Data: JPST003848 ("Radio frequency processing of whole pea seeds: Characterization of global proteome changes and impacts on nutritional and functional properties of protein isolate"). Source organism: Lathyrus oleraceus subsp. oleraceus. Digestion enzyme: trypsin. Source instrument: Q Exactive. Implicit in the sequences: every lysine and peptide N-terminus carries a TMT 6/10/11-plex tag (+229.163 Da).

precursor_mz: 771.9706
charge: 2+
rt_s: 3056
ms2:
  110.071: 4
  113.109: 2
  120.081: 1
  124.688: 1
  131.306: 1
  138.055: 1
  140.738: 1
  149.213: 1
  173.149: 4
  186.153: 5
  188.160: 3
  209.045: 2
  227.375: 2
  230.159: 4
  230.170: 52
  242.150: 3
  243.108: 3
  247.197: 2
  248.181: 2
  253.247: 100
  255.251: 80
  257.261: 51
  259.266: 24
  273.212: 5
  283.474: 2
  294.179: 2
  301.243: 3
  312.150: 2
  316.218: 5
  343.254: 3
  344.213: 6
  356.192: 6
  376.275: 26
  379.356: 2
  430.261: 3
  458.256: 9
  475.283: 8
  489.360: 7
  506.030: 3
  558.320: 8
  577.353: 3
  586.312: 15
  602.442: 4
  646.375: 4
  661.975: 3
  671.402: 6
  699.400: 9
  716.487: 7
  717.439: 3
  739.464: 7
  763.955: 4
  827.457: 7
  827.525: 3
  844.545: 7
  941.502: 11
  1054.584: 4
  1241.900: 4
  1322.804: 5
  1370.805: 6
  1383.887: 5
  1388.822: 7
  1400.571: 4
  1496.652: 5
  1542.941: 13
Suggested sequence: NNQLQNLIK - 0.99
Molecular formula: C62[13C]8H121N17[15N]2O19
Error: -1.9 ppm
Matched intensity: 35%
Protein match: Strictosidine synthase conserved region domain-containing protein (KIW84_013723, A0A9D5GY75)
Protein's organism: Pisum sativum
Neutral mass: 1541.927 Da
Residues the ladder does not order: none
Peak identities: 230.170 tag ion | 316.218 a1 | 344.213 b1 | 356.192 internal NQL | 376.275 y1 | 430.261 a2 | 458.256 b2 | 489.360 y2 | 558.320 a3 | 586.312 b3 | 602.442 y3 | 671.402 a4 | 699.400 b4 | 716.487 y4 | 827.457 b5 | 827.525 y5-NH3 | 844.545 y5 | 941.502 b6 | 1054.584 b7 | 1542.941 prec